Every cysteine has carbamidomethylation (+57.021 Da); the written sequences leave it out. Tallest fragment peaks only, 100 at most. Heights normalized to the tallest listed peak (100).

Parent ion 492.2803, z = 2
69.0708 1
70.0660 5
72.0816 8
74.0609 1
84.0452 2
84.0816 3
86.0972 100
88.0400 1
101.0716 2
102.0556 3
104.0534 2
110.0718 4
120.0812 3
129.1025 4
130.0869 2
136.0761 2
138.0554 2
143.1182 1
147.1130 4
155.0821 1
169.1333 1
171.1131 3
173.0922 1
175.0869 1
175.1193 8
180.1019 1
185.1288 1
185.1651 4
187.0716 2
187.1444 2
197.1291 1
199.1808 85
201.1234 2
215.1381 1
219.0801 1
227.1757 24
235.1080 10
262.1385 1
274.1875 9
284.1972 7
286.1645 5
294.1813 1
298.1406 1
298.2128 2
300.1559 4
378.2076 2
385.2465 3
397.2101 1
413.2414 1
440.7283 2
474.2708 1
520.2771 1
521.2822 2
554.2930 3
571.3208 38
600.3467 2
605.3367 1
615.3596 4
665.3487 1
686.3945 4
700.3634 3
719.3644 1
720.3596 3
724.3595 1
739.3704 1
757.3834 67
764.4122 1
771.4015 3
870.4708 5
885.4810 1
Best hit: LIGEPAEVR
ID confidence: secure
Theoretical neutral mass: 982.5447 Da; Error: +1.3 ppm; Intensity explained: 81%; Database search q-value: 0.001; Protein match: S-ribosylhomocysteine lyase (luxS, Q8KM01); Position in protein: 91-99; Protein's organism: Photorhabdus laumondii; Peptide ends: one end was not made by the enzyme
Peaks accounted for:
- 175.1193: y1
- 274.1875: y2
- 474.2708: y4
- 571.3208: y5
- 286.1645: y5^2
- 700.3634: y6
- 757.3834: y7
- 870.4708: y8
- 227.1757: b2
- 284.1972: b3
- 413.2414: b4
- 554.2930: y5-NH3
- 739.3704: y7-H2O
- 199.1808: a2
- 385.2465: a4
- 143.1182: internal IG-CO
- 171.1131: internal IG
- 187.0716: internal GE
- 298.1406: internal EPA
- 300.1559: internal IGE
- 397.2101: internal IGEP
- 70.0660: immonium P
- 72.0816: immonium V
- 84.0452: immonium E-H2O
- 86.0972: immonium L/I
- 102.0556: immonium E

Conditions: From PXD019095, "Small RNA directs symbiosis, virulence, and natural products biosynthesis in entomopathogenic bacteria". Sample organism: Photorhabdus laumondii. Protease used: trypsin. MS/MS acquired on Q Exactive.